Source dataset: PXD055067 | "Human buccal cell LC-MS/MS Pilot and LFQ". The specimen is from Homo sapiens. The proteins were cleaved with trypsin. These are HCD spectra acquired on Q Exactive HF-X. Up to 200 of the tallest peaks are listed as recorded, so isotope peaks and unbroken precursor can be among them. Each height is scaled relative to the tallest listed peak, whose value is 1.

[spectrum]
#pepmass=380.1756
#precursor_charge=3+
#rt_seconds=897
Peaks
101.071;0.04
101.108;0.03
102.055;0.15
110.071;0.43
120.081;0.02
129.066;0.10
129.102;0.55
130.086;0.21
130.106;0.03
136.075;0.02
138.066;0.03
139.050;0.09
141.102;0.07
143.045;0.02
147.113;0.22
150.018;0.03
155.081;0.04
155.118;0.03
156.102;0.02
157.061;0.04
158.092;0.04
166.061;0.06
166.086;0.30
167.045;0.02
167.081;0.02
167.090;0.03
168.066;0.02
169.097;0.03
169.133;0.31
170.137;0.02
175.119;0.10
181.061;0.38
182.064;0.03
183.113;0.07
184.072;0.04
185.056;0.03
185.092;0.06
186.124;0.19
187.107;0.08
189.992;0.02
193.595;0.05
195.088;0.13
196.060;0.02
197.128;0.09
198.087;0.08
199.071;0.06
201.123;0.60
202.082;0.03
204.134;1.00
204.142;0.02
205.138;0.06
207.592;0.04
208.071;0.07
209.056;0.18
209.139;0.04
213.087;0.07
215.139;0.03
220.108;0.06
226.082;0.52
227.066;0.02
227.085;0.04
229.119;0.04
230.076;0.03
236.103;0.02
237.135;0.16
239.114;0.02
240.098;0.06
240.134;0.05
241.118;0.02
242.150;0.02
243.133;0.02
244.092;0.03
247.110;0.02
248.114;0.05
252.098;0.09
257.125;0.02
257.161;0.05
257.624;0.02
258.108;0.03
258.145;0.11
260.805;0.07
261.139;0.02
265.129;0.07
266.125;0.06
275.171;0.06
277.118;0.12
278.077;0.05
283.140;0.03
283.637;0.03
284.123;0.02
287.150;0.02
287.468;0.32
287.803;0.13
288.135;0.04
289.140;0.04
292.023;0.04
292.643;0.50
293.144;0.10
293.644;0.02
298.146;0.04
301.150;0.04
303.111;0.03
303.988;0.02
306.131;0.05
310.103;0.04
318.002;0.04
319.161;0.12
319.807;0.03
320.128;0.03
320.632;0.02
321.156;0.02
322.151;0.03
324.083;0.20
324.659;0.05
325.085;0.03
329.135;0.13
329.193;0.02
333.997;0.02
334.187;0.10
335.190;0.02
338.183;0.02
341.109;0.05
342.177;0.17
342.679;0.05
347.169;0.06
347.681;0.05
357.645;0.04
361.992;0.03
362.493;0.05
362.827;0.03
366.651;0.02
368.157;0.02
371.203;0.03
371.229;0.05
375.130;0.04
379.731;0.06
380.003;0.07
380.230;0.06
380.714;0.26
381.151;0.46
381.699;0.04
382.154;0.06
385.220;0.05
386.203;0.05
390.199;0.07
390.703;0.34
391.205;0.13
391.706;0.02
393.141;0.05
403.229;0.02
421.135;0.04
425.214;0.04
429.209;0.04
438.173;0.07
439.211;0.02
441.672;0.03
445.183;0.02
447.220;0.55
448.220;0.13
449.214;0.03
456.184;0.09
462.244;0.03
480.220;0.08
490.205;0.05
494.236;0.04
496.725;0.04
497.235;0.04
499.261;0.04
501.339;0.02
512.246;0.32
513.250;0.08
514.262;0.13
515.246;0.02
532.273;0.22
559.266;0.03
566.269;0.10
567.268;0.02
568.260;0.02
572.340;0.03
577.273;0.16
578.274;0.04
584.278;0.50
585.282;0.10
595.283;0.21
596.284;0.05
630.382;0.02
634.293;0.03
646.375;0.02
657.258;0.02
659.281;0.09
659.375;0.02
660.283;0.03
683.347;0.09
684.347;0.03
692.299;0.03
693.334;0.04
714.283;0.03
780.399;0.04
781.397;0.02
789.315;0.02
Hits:
#1 ENDPVHGADGK, probability 99%
Calculated mass: 1137.5051 Da
Explained intensity: 46%
Cleavages seen: 9 of 10
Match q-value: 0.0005
From protein: Serine protease inhibitor Kazal-type 5 (SPINK5, Q9NQ38)
Protein's organism: Homo sapiens
What each peak is: y1+ at 147.113; y2+ at 204.134; y3+ at 319.161; y4+ at 390.199; y5+ at 447.220; y6+ at 584.278; y6++ at 292.643; y7+ at 683.347; y7++ at 342.177; y8+ at 780.399; y8++ at 390.703; y8+++ at 260.805; b2+ at 244.092; b6+ at 692.299; y1-H2O+ at 129.102; y1-NH3+ at 130.086; y2-H2O+ at 186.124; y2-NH3+ at 187.107; y3-H2O+ at 301.150; y5-H2O+ at 429.209; y6-H2O+ at 566.269; y6-H2O++ at 283.637; y9-H2O++ at 439.211; y10-NH3++ at 496.725; b2-H2O+ at 226.082; b2-NH3+ at 227.066; b3-H2O+ at 341.109; b7-NH3++ at 366.651; a1+ at 102.055; int HGA at 266.125; int PVH at 334.187; int HGAD at 381.151; int DPVH at 449.214; int PVHGA at 462.244; int PVHGAD at 577.273; K immonium at 101.108; H immonium at 110.071; y1-H2O+ 13C at 130.106; y2+ 13C at 205.138; b2-H2O+ 13C at 227.085; y8+++ 13C at 261.139; y6++ 13C at 293.144; y6++ 13C2 at 293.644; int PVH 13C at 335.190; y7++ 13C at 342.679; int HGAD 13C at 382.154; y8++ 13C at 391.205; y8++ 13C2 at 391.706; y5+ 13C at 448.220; y6-H2O+ 13C at 567.268; int PVHGAD 13C at 578.274; y6+ 13C at 585.282; y7+ 13C at 684.347; y8+ 13C at 781.397